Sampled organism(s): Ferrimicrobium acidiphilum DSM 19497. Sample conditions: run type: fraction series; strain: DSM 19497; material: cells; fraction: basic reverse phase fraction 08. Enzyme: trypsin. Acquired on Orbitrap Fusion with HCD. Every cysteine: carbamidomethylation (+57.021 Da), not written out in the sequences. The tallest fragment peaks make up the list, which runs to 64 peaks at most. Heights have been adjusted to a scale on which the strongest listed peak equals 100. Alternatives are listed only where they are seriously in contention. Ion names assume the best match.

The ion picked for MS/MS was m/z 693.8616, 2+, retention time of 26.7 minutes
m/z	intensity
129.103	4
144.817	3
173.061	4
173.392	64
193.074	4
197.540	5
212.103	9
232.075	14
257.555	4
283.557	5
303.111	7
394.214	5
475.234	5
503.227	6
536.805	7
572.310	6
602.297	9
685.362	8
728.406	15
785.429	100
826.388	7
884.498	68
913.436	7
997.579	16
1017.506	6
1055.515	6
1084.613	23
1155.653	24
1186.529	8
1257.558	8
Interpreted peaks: {"y5": 572.31, "y7": 728.41, "y8": 785.43, "y9": 884.50, "y10": 997.58, "y11": 1084.61, "y12": 1155.65, "b2": 232.08, "b3": 303.11, "b5": 503.23, "b6": 602.30, "a5": 475.23}
Sequence: ACASLVGGVNSPVR (prob. 99%)
PTMs: only the fixed ones; Elemental formula: C57H99N19O19S; Theoretical neutral mass: 1385.7085 Da; Precursor mass error: +0.1 ppm; Matched intensity: 64%; Backbone bonds with an ion: 7 of 13; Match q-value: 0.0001; Precursor neutral mass: 1385.709 Da